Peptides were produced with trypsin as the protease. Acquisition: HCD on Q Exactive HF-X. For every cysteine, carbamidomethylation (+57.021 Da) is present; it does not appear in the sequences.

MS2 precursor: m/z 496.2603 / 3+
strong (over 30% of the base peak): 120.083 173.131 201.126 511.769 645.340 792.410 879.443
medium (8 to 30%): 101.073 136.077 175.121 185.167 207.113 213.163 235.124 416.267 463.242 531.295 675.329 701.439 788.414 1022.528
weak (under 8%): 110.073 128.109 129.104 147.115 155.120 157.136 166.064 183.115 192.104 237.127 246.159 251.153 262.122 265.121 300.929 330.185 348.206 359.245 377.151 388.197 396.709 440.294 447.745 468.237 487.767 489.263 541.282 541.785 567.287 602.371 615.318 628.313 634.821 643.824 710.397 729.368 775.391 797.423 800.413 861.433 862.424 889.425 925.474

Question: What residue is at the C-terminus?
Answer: Arginine (R)

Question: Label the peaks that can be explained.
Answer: 175.121 [y1 +R]; 489.263 [y3 +WQ]; 675.329 [y5 +GE]; 788.414 [y6 +L]; 925.474 [y7 +H]; 463.242 [y7++]; 1022.528 [y8 +P]; 511.769 [y8++]; 643.824 [y10++ +YT]; 201.126 [b2 +TV]; 634.821 [y10-H2O++]; 183.115 [b2-H2O]; 173.131 [a2]; 348.206 [int(PHL)]; 101.073 [imm. Q]; 110.073 [imm. H]; 136.077 [imm. Y]

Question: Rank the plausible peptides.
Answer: TVYTPHLGEWQR
Conf.: 0.99
Apparently also in the isolation window: ISFNDGLAR, 2+, precursor 496.77. Ions: 246.159 [y2]; 359.245 [y3]; 416.267 [y4]; 531.295 [y5]; 645.340 [y6]; 792.410 [y7]; 879.443 [y8]